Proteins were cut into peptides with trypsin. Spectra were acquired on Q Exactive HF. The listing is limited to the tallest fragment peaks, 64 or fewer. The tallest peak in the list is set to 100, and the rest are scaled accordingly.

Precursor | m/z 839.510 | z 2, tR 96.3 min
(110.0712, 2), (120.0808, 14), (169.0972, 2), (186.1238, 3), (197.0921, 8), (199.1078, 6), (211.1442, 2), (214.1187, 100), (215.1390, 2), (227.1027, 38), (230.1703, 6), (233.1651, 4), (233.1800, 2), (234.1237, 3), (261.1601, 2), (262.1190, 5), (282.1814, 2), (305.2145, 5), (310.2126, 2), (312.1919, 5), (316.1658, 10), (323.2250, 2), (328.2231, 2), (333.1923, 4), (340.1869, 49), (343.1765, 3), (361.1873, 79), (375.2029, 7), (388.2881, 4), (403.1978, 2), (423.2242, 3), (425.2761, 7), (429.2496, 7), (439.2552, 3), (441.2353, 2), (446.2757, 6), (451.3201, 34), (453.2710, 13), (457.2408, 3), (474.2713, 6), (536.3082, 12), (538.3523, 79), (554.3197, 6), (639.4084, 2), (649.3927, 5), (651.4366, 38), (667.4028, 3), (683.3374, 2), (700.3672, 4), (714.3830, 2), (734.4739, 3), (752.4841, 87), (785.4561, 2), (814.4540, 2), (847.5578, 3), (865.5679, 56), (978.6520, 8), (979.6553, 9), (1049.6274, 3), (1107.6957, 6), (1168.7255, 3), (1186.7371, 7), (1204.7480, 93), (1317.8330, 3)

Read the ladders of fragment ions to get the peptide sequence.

The precursor m/z of 839.510 at charge 2+ translates to a neutral mass of 1677.005 Da.

With water plus a proton (19.018) as the starting point, the y ladder from the C-terminus reads:
y1 451.3201: +432.3023 = K(+304.21)
y2 538.3523: +87.0322 = S
y3 651.4366: +113.0843 = L/I
y4 752.4841: +101.0475 = T
y5 865.5679: +113.0838 = L/I
y6 978.6520: +113.0841 = L/I
y7 1107.6957: +129.0437 = E
y8 1204.7480: +97.0523 = P
y9 1317.8330: +113.0850 = L/I
From: last y ion; to: whole peptide (MH+); difference: 360.18 = a stretch that the mass alone does not identify

In the b series, reading runs from the N-terminus and begins at a proton (1.007):
b2 214.1187: +213.1114 = possibly G + R, or N + V (order not shown)
b3 361.1873: +147.0686 = F
b4 474.2713: +113.0840 = L/I
b6 700.3672: +226.0959 = possibly E + P (order not shown)

Putting the steps together: <213.1114>FLPELLTLSK[+304.2071]. This is not a full sequence. I and L are not distinguished.

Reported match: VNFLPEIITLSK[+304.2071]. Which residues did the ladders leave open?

VN accounts for the 213.1114 gap (calc. 213.111).
Calculated mass 1677.004 Da; observed 1677.005 Da.

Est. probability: 0.99
Peaks accounted for:
  120.08 immonium F
  186.12 a(2)+
  197.09 b(2)-NH3+
  199.11 PE-CO internal
  211.14 LP internal
  214.12 b(2)+
  215.14 IT internal
  227.10 PE internal
  233.17 FL-CO internal
  234.12 NF-CO internal
  261.16 FL internal
  262.12 NF internal
  305.21 tag ion
  310.21 IIT-H2O internal
  328.22 IIT internal
  333.19 a(3)+
  340.19 LPE internal
  343.18 b(3)-H2O+
  361.19 b(3)+
  375.20 NFL internal
  446.28 a(4)+
  451.32 y(1)+
  453.27 LPEI internal
  457.24 b(4)-NH3+
  474.27 b(4)+
  538.35 y(2)+
  554.32 PEIIT internal
  651.44 y(3)+
  667.40 PEIITL internal
  683.34 b(6)-NH3+
  700.37 b(6)+
  734.47 y(4)-H2O+
  752.48 y(4)+
  847.56 y(5)-H2O+
  865.57 y(5)+
  978.65 y(6)+
  979.66 y(6)+ 13C
  1107.70 y(7)+
  1186.74 y(8)-H2O+
  1204.75 y(8)+
  1317.83 y(9)+